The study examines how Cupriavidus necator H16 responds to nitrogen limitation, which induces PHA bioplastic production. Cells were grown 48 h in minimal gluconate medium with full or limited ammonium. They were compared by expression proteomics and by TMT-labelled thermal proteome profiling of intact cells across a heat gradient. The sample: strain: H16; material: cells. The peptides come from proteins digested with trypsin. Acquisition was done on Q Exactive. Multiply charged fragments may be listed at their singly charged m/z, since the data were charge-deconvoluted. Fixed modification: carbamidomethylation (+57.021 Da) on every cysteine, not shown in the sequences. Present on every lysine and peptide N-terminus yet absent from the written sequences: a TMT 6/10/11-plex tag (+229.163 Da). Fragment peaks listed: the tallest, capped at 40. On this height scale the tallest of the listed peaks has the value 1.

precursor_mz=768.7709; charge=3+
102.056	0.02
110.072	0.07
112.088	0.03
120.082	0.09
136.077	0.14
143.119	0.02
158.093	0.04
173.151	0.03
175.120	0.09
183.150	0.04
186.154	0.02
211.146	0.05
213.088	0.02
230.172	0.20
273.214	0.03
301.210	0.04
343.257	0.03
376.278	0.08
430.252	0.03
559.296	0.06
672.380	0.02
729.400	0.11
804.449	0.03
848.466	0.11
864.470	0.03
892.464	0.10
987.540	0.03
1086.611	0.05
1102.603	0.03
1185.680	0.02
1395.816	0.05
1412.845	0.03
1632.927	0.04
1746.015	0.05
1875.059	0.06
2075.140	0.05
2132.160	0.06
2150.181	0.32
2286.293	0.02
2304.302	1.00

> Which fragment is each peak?
2304.302 → prec
230.172 → cleaved tag
136.077 → immonium Y
848.466 → y8
729.400 → b5
892.464 → b6
175.120 → y1
1875.059 → y17
559.296 → b3
1746.015 → y16
1395.816 → y13-NH3
1086.611 → y10-NH3
301.210 → b1
1632.927 → y15
158.093 → y1-NH3
112.088 → immonium R-NH3
987.540 → y9-NH3
430.252 → b2
1412.845 → y13
864.470 → a6
273.214 → a1
1102.603 → b8
672.380 → b4
1185.680 → y11-NH3
102.056 → immonium E

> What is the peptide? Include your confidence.
AEEIGYPLVVRPSYVLGGR (99%)

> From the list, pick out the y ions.
y1, y8, y13, y15, y16 and y17.

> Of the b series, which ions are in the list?
b1, b2, b3, b4, b5, b6 and b8.

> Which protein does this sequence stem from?
Carbamoyl phosphate synthase large chain (carB2, Q0K8Y0), residues 709 to 727.

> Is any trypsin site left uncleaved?
There are none.